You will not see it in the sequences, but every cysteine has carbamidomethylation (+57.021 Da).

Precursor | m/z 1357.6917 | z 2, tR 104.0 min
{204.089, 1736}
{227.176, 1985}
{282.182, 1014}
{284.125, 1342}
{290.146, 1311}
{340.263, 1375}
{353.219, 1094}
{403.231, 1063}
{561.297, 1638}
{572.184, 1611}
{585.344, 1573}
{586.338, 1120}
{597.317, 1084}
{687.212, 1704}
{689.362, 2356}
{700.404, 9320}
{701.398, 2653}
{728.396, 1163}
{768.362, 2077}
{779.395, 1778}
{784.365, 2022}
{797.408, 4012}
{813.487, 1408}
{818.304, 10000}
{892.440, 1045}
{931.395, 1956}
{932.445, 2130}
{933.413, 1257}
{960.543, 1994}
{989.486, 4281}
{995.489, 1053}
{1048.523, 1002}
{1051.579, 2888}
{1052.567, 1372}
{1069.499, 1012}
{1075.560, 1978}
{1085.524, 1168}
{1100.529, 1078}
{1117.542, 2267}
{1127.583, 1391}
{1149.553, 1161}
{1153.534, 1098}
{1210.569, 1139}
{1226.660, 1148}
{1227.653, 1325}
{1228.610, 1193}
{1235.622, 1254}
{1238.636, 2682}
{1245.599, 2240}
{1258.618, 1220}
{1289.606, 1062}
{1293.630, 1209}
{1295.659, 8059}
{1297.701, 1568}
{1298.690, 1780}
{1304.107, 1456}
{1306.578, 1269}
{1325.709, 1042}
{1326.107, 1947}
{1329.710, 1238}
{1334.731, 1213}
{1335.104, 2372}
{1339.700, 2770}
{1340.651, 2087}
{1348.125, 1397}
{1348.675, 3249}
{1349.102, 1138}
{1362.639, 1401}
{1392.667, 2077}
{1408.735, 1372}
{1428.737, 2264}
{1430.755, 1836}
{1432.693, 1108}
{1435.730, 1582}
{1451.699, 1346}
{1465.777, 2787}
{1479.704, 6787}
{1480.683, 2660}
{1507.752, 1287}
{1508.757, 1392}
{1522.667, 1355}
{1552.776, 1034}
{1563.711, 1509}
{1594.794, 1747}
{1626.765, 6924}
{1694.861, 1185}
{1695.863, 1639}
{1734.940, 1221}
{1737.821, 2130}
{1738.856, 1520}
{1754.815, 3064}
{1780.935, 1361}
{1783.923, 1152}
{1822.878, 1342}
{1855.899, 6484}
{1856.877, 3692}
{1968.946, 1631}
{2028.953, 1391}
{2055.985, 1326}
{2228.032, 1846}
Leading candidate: LLLFGDSITQFSFQQGGWGASLADR [0.98]
PTMs: none | Molecular formula: C124H184N32O37 | Calculated mass: 2713.3500 Da | Precursor error: +6.9 ppm | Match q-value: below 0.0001 | Protein match: Isoamyl acetate-hydrolyzing esterase 1 homolog (IAH1, Q2TAA2) | Residues: 18-42 | Taxon: Homo sapiens | Neutral mass: 2713.369 Da | Residues whose order the peaks leave open: G5-D6, G17-W18, G19-A20, S21-A23, D24-R25
Labelled peaks: 290.15 (y2), 561.30 (y5), 689.36 (y7), 932.45 (y9), 989.49 (y10), 1117.54 (y11), 1245.60 (y12), 1392.67 (y13), 1479.70 (y14), 1626.77 (y15), 1754.82 (y16), 1855.90 (y17), 1968.95 (y18), 2055.99 (y19), 2228.03 (y21), 227.18 (b2), 340.26 (b3), 960.54 (b9), 1100.53 (y11-NH3), 1737.82 (y16-NH3), 728.40 (b7-H2O), 1822.88 (b17-NH3), 1348.68 (parent-H2O(2+))

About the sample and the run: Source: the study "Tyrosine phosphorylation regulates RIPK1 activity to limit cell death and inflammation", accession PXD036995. The sample is from Homo sapiens. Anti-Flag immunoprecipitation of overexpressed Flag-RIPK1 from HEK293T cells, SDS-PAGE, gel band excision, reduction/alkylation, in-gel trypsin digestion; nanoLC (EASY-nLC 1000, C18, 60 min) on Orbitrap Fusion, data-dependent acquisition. Protein cleavage by trypsin. Which instrument and fragmentation? Orbitrap Fusion and HCD.